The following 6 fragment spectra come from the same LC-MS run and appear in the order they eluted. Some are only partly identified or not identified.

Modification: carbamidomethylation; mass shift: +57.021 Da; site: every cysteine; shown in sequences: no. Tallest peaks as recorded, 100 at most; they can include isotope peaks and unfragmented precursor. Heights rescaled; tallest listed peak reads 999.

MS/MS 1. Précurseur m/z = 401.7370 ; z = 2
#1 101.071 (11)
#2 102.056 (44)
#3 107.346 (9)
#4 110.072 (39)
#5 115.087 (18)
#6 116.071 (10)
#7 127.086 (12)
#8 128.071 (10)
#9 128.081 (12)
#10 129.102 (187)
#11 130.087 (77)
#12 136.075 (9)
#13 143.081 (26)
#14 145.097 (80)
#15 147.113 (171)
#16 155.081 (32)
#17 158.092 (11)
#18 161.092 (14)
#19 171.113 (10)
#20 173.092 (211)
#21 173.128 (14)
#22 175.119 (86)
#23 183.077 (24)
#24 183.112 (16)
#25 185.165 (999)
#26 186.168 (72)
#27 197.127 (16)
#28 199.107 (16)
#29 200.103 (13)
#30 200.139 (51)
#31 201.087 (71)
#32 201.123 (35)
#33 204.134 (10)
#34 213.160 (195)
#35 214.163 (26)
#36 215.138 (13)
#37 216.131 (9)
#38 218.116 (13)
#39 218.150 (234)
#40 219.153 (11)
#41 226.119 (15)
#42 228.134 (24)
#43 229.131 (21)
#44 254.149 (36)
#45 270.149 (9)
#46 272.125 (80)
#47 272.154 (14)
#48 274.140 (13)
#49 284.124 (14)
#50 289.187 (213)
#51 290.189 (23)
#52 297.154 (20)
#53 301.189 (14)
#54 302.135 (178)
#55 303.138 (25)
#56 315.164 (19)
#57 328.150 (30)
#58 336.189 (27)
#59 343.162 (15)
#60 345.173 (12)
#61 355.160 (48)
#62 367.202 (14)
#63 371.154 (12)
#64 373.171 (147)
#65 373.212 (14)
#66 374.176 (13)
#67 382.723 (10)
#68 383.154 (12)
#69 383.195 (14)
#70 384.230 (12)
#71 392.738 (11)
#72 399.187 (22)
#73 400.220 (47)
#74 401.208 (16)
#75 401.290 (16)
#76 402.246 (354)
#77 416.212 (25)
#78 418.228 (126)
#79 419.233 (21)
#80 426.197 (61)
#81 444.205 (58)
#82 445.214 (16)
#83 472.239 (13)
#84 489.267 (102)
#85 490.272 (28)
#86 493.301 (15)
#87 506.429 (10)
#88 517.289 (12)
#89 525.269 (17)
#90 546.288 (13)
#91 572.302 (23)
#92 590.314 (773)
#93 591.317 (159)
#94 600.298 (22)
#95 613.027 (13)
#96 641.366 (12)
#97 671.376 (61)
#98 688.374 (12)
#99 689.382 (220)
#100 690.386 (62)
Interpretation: IVTAEAAK 99%
Intensity explained: 78% | Order taken from the database: none
Peak assignments:
102.06,imm. E
115.09,internal AA-CO
129.10,y1-H2O
130.09,y1-NH3
143.08,internal AA
145.10,internal TA-CO
147.11,y1
155.08,internal TA-H2O
173.09,internal TA
183.08,internal AE-H2O
185.17,a2
186.17,a2 isotope
200.14,y2-H2O
201.09,internal AE
201.12,y2-NH3
213.16,b2
214.16,b2 isotope
218.15,y2
219.15,y2 isotope
272.13,internal AEA
284.12,internal TAE-H2O
289.19,y3
290.19,y3 isotope
302.14,internal TAE
303.14,internal TAE isotope
336.19,y7-H2O 2+
343.16,internal AEAA
373.17,internal TAEA
374.18,internal TAEA isotope
400.22,y4-H2O
418.23,y4
419.23,y4 isotope
472.24,y5-NH3
489.27,y5
490.27,y5 isotope
572.30,y6-H2O
590.31,y6
591.32,y6 isotope
671.38,y7-H2O
689.38,y7
690.39,y7 isotope

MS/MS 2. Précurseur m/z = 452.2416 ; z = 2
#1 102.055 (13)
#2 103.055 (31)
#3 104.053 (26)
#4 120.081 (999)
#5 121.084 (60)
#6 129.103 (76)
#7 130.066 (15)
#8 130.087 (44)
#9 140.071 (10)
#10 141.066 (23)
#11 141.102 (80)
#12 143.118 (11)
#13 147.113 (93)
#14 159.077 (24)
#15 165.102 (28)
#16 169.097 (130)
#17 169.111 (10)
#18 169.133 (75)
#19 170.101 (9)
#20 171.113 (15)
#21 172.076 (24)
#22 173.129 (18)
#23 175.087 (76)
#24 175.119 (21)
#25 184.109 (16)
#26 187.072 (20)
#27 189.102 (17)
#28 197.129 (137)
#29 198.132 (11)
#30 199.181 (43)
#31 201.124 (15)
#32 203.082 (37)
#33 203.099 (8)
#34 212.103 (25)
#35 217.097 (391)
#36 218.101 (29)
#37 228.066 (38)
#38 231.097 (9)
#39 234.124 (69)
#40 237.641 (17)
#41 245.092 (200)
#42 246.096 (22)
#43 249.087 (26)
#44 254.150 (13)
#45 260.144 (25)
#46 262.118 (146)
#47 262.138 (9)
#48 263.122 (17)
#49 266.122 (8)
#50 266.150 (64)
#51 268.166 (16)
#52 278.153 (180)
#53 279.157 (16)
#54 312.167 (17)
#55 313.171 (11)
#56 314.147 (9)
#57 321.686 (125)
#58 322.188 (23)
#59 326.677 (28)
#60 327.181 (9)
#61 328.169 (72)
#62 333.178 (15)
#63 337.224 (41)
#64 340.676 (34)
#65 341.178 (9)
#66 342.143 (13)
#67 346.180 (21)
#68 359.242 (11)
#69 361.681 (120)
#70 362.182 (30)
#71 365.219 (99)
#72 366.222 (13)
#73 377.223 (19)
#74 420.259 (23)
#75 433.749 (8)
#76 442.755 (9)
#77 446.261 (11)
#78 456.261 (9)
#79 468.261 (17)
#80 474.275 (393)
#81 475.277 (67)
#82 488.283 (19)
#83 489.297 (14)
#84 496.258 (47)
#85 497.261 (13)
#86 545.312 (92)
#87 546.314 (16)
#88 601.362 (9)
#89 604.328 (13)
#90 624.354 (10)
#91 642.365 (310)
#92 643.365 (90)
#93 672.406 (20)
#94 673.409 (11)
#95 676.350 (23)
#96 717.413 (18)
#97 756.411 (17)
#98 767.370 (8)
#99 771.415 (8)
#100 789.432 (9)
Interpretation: FNPAPVMK 99%
Intensity explained: 72% | Order taken from the database: none
Peak assignments:
104.05,imm. M
120.08,imm. F
121.08,imm. F isotope
129.10,y1-H2O
130.09,y1-NH3
141.10,internal PA-CO
147.11,y1
169.10,internal PA
169.13,internal PV-CO
170.10,internal PA isotope
184.11,internal NP-CO
197.13,internal PV
198.13,internal PV isotope
212.10,internal NP
234.12,a2
237.64,y4 2+
245.09,b2-NH3
246.10,b2-NH3 isotope
260.14,y2-H2O
262.12,b2
263.12,b2 isotope
266.15,internal PAP
268.17,internal APV
278.15,y2
279.16,y2 isotope
321.69,y6 2+
322.19,y6 2+ isotope
328.17,internal PVM
342.14,b3-NH3
365.22,internal PAPV
366.22,internal PAPV isotope
377.22,y3
456.26,y4-H2O
474.28,y4
475.28,y4 isotope
496.26,internal PAPVM
497.26,internal PAPVM isotope
545.31,y5
546.31,y5 isotope
642.37,y6
643.37,y6 isotope
756.41,y7

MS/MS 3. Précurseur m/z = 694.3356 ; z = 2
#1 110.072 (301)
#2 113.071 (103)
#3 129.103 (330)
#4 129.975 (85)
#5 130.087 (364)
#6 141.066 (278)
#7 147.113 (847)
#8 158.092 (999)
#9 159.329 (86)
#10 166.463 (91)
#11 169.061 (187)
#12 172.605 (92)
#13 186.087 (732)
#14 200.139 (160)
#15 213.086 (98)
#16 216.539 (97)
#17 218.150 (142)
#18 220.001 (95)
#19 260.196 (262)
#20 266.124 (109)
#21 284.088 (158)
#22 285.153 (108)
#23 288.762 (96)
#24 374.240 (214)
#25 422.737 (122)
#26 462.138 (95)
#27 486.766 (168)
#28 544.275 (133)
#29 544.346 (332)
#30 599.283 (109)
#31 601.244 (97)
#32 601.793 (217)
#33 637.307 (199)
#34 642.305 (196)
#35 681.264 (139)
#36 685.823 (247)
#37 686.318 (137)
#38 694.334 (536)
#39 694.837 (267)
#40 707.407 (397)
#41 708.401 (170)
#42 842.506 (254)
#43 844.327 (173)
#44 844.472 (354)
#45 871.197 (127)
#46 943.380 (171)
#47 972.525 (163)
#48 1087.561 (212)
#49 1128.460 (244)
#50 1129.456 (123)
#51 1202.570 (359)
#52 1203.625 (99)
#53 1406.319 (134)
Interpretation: NADDGAHYGINIK 99%
Intensity explained: 74% | Order taken from the database: G5-A6, G9-I10
Peak assignments:
110.07,imm. H
129.10,y1-H2O
130.09,y1-NH3
147.11,y1
158.09,a2
169.06,b2-NH3
186.09,b2
260.20,y2
266.12,internal GAH
284.09,b3-NH3
374.24,y3
422.74,y7 2+
486.77,y9 2+
544.28,y10 2+
544.35,y5
601.79,y11 2+
637.31,y12 2+
681.26,b7
685.82,precursor-NH3 2+
694.33,precursor 2+
694.84,precursor 2+ isotope
707.41,y6
844.33,b8
844.47,y7
972.53,y9
1087.56,y10
1128.46,b11
1129.46,b11 isotope
1202.57,y11

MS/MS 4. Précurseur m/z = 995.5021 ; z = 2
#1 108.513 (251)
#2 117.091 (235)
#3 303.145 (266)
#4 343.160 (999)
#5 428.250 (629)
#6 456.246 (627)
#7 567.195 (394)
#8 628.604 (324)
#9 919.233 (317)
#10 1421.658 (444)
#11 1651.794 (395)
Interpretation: AGVDIITVDSAHGHSQGVIN 60%
Peak assignments:
343.16,b4
428.25,a5
456.25,b5
1421.66,y14

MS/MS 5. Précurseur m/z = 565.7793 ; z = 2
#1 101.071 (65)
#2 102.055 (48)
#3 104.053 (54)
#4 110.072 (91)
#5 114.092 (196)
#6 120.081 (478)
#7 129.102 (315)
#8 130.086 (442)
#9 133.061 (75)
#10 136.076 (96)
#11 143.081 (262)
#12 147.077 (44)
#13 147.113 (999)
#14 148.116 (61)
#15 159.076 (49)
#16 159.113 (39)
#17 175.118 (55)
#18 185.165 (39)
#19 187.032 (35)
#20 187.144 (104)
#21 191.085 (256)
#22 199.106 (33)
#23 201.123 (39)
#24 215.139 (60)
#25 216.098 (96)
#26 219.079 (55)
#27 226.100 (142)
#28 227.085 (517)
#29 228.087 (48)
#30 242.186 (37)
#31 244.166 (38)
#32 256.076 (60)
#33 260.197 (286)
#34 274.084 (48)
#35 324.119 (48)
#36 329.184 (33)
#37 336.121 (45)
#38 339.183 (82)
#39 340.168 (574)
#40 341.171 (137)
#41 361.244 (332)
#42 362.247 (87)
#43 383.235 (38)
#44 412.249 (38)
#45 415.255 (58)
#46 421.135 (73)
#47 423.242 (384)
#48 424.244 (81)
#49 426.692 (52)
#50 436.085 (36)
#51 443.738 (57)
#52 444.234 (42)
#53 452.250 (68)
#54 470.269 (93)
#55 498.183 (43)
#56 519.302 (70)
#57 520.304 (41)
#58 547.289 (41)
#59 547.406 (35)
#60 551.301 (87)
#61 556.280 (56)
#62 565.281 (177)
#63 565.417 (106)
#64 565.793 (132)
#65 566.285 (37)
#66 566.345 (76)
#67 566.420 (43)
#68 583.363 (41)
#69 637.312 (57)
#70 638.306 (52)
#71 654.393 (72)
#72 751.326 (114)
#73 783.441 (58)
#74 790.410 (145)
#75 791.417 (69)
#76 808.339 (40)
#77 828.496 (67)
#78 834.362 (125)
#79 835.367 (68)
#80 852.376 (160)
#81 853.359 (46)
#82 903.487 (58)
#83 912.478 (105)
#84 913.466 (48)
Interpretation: SMEEAISHVK 99%
Intensity explained: 28% | Order taken from the database: S1-M2, H8-V9
Peak assignments:
102.06,imm. E
104.05,imm. M
110.07,imm. H
129.10,y1-H2O
130.09,y1-NH3
147.11,y1
148.12,y1 isotope
191.09,a2
219.08,b2
383.24,y3
470.27,y4
583.36,y5
654.39,y6
783.44,y7
912.48,y8

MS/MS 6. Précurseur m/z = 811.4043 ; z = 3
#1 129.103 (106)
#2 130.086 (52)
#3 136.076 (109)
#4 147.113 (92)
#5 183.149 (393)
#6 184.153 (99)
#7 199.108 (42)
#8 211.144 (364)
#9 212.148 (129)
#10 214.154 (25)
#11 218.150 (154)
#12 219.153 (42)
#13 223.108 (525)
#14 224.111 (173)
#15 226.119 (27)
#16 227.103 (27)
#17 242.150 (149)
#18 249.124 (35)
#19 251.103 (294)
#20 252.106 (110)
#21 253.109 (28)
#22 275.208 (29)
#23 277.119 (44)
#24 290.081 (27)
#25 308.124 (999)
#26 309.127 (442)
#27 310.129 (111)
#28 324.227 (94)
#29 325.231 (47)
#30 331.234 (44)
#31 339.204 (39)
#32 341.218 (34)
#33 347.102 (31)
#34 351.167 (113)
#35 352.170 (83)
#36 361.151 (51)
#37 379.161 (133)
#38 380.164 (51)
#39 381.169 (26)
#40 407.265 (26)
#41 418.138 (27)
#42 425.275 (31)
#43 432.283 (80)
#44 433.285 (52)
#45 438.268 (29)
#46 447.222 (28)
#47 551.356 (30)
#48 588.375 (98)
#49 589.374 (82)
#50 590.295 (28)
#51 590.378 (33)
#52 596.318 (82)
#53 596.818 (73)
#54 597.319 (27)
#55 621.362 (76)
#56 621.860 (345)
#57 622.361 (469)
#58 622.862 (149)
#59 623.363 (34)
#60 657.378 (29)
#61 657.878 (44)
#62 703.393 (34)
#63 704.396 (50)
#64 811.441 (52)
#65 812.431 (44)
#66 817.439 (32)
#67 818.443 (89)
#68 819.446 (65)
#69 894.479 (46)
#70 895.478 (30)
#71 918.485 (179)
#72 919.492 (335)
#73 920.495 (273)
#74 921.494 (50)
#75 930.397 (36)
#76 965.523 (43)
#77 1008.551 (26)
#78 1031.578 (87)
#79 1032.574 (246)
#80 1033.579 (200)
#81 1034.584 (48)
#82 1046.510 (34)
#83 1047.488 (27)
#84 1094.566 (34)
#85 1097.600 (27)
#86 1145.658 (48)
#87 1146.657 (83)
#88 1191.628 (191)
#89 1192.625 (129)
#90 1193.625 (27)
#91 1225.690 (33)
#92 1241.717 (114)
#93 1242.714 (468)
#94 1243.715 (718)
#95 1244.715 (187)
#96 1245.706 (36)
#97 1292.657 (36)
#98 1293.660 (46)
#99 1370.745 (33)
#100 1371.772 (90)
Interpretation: AGIVCEGAN(+0.98)GPITPEADEVLYKK 85%
Intensity explained: 13% | Order taken from the database: A1-I3, C5-G10, D17-V19
Peak assignments:
129.10,y1-H2O
130.09,y1-NH3
136.08,imm. Y
147.11,y1
214.15,a3
242.15,b3
275.21,y2
341.22,b4
438.27,y3
551.36,y4
596.32,y10 2+
596.82,y10 2+ isotope
597.32,y10 2+ 2nd isotope
703.39,y12 2+
894.48,y7
895.48,y7 isotope
930.40,b10
965.52,y8
1046.51,y19 2+
1094.57,y9
1191.63,y10
1192.63,y10 isotope
1193.63,y10 2nd isotope
1292.66,y11
1293.66,y11 isotope

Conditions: Proteins were cut into peptides with trypsin. These are HCD spectra acquired on Q Exactive HF.